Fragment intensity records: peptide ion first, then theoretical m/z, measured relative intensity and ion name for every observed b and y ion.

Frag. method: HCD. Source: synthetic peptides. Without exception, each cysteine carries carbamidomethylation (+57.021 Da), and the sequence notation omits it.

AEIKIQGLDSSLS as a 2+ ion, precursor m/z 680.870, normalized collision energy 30
106.050 6 y1
201.087 100 b2
219.134 56 y2
306.166 6 y3
314.171 28 b3
370.719 4 b7 2+
393.198 6 y4
427.261 19 b8 2+
442.266 14 b4
484.774 63 b9 2+
508.225 5 y5
528.290 23 b10 2+
555.350 36 b5
571.806 6 b11 2+
628.348 1 b12 2+
678.330 5 y7
683.409 54 b6
740.430 24 b7
806.389 6 y8
853.514 42 b8
919.473 2 y9
968.541 32 b9
1047.568 12 y10
1055.573 14 b10
1142.605 51 b11
1160.652 8 y11

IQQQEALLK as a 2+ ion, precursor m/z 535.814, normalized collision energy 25
147.113 8 y1
242.150 51 b2
260.197 8 y2
370.208 6 b3
373.281 5 y3
415.243 4 y7 2+
444.318 7 y4
479.272 30 y8 2+
498.267 1 b4
573.361 8 y5
627.310 1 b5
698.347 2 b6
701.419 20 y6
829.478 100 y7
924.515 2 b8
957.536 9 y8

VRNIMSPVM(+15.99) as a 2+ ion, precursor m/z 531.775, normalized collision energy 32
166.053 100 y1
256.177 2 b2
265.122 10 y2
351.192 3 b6 2+
362.174 31 y3
370.220 4 b3
399.718 9 b7 2+
449.206 11 y4
483.304 7 b4
614.344 24 b5
701.376 57 b6
798.429 4 b7
897.497 45 b8

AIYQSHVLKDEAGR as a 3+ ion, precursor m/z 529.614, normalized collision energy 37
175.119 13 y1
185.128 29 b2
232.140 6 y2
303.178 24 y3
338.175 7 y6 2+
348.192 3 b3
394.717 4 y7 2+
432.220 43 y4
444.251 4 y8 2+
512.780 33 y9 2+
547.247 45 y5
556.296 54 y10 2+
563.282 9 b5
620.326 21 y11 2+
675.342 53 y6
701.857 100 y12 2+
758.399 5 y13 2+
788.426 97 y7
799.410 2 b7
887.495 54 y8
1024.553 15 y9
1111.585 30 y10

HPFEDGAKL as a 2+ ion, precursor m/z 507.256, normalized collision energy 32
132.102 14 y1
235.119 100 b2
260.197 43 y2
331.234 3 y3
382.187 13 b3
388.255 24 y4
438.727 35 y8 2+
441.709 26 b8 2+
503.282 13 y5
511.230 5 b4
626.257 10 b5
632.325 15 y6
683.278 24 b6
754.315 64 b7
779.393 31 y7
876.446 72 y8
882.410 7 b8

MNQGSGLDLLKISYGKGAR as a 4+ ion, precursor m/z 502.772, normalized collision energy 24
175.119 4 y1
246.091 27 b2
303.178 5 y3
326.182 2 y6 2+
369.698 2 y7 2+
374.149 11 b3
402.584 8 y11 3+
426.240 4 y8 2+
440.926 2 y12 3+
478.621 5 y13 3+
488.294 4 y5
490.288 12 y9 2+
497.628 18 y14 3+
526.638 21 y15 3+
545.646 100 y16 3+
546.830 8 y10 2+
588.332 33 y17 3+
603.372 6 y11 2+
626.346 35 y18 3+
651.357 2 y6
660.885 19 y12 2+
717.427 6 y13 2+
738.389 7 y7
745.938 13 y14 2+
789.454 6 y15 2+
803.335 2 b8
817.965 31 y16 2+
851.473 2 y8

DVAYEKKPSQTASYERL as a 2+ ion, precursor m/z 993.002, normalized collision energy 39
215.103 89 b2
286.140 92 b3
288.203 16 y2
417.246 3 y3
449.203 8 b4
576.288 2 y10 2+
578.246 2 b5
580.309 4 y4
640.336 4 y11 2+
667.341 6 y5
704.383 2 y12 2+
738.378 5 y6
834.436 2 b7
839.426 7 y7
967.484 3 y8
1054.516 8 y9
1151.569 100 y10
1279.664 15 y11
1407.759 4 y12

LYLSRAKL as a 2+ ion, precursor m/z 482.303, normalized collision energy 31
132.102 3 y1
277.155 20 b2
344.229 3 y6 2+
416.756 2 b7 2+
425.761 16 y7 2+
487.335 2 y4
574.367 34 y5
633.372 1 b5
687.451 100 y6
832.504 4 b7
850.515 43 y7

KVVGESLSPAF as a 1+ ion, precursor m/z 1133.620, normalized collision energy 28
228.171 2 b2
327.239 3 b3
334.176 17 y3
421.208 8 y4
513.303 16 b5
600.335 11 b6
713.419 39 b7
800.451 100 b8
807.388 3 y8
897.504 5 b9
906.457 4 y9
968.541 20 b10

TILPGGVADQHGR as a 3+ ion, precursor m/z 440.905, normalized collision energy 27
215.139 36 b2
232.140 3 y2
249.133 1 y4 2+
328.223 4 b3
342.165 2 y6 2+
369.199 3 y3
420.210 4 y8 2+
448.720 13 y9 2+
497.247 100 y10 2+
553.789 23 y11 2+
612.285 5 y5
683.322 11 y6
782.390 1 y7
839.412 3 y8
896.433 8 y9

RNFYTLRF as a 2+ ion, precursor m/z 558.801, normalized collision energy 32
166.086 63 y1
271.151 9 b2
322.187 10 y2
341.669 7 b5 2+
418.220 19 b3
435.271 8 y3
476.262 100 b7 2+
536.319 21 y4
581.283 42 b4
682.331 97 b5
699.382 38 y5
795.415 78 b6
846.451 39 y6
960.494 83 y7

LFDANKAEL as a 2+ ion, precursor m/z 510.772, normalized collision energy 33
132.102 27 y1
261.160 34 b2
376.187 18 b3
460.277 21 y4
574.320 22 y5
645.357 31 y6
760.384 100 y7
889.441 16 b8
907.452 38 y8

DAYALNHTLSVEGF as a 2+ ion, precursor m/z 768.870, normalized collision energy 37
166.086 100 y1
187.071 13 b2
223.108 49 y2
350.135 26 b3
352.150 5 y3
421.172 19 b4
534.256 7 b5
785.358 16 b7
886.405 18 b8
999.489 9 b9
1086.521 11 b10
1185.590 2 b11